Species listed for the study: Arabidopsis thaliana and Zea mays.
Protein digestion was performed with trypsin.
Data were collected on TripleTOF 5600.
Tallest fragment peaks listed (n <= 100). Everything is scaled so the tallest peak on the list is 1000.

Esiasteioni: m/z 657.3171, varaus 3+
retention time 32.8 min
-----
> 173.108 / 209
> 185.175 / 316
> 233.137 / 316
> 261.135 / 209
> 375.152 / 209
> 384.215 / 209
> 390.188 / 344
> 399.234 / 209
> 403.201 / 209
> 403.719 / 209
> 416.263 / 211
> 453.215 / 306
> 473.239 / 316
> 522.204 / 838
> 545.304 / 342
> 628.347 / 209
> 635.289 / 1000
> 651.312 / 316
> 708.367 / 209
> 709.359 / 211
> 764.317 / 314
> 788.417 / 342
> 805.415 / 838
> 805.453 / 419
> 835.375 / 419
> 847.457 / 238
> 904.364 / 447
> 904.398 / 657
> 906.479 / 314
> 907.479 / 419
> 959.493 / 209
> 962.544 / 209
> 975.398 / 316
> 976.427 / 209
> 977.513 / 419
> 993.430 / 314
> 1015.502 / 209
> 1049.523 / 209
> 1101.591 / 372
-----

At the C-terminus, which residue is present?
Arginine, symbol R.

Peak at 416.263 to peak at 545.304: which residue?
Subtraction gives 129.041, which matches the residue mass of glutamate (E) (129.043).

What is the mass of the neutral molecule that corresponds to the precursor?
1968.929 Da. Working: subtract the proton mass 1.00728 from the m/z, then multiply by 3.

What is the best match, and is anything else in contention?
[Gln->pyro-Glu]-QHSGEIEASAATPYELQR (99%)

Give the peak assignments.
b4-18 = 375.15; y3-17 = 399.23; y6^2 = 403.20; y3 = 416.26; b5 = 522.20; y4 = 545.30; b6 = 635.29; p-18^3 = 651.31; y5 = 708.37; b7 = 764.32; y6-17 = 788.42; y6 = 805.42; b8 = 835.38; b9-18 = 904.36; y7 = 906.48; y8-18 = 959.49; b10-18 = 975.40; b10-17 = 976.43; y8 = 977.51; b10 = 993.43